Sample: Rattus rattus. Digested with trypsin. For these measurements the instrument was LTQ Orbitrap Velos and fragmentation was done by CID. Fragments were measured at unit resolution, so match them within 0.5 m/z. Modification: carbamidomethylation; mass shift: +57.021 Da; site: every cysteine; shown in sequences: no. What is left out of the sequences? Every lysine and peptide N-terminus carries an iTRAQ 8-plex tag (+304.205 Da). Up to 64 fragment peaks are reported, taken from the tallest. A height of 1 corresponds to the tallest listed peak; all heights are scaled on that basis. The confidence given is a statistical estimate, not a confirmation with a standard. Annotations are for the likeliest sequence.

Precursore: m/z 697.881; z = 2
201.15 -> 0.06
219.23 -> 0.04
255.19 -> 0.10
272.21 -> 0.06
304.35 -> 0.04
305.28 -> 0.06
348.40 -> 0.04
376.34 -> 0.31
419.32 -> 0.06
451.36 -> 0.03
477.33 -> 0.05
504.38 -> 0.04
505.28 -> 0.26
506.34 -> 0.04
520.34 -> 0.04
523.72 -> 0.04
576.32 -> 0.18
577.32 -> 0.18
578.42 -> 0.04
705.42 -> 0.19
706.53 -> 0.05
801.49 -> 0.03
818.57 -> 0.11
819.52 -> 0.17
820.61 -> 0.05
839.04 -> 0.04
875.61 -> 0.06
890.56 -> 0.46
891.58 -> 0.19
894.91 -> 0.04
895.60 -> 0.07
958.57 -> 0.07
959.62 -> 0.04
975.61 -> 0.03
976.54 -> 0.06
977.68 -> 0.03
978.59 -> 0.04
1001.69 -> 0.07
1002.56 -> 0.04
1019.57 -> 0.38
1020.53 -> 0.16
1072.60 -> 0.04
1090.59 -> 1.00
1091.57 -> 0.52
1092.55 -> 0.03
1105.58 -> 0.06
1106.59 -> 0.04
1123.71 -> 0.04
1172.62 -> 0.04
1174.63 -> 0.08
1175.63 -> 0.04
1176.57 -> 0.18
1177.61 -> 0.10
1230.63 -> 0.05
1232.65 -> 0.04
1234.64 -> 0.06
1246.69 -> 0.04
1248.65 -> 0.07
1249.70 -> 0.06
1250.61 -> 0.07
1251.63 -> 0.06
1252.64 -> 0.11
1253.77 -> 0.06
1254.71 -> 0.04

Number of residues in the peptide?
Length: 10 residues.

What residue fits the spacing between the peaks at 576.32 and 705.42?
The spacing of 129.10 matches glutamate (E), whose residue mass is 129.04.

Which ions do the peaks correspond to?
890.56 (y8) | 1019.57 (y9) | 376.34 (b1) | 505.28 (b2) | 891.58 (y8 isotope) | 705.42 (b4) | 576.32 (b3) | 577.32 (y5) | 819.52 (y7) | 1020.53 (y9 isotope) | 818.57 (b5) | 255.19 (y2-NH3) | 958.57 (b7-H2O) | 976.54 (b7) | 419.32 (y3) | 272.21 (y2) | 875.61 (b6) | 1105.58 (b8-H2O) | 477.33 (a2) | 820.61 (y7 isotope) | 706.53 (b4 isotope) | 506.34 (b2 isotope) | 959.62 (b7-H2O isotope) | 348.40 (a1) | 1106.59 (b8-H2O isotope) | 578.42 (y5 isotope) | 1123.71 (b8) | 520.34 (y4) | 977.68 (b7 isotope)

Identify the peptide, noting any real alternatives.
AEAELGTFPR, 99%

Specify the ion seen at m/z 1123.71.
Assignment for m/z 1123.71: b8, i.e. the first 8 residues (AEAELGTF), charge 1+.

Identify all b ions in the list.
b1, b2, b3, b4, b5, b6, b7 and b8.

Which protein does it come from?
Cappuccino homolog (Mouse) (Bloc1s4, A6IJX8, Rattus norvegicus), residues 158 to 167.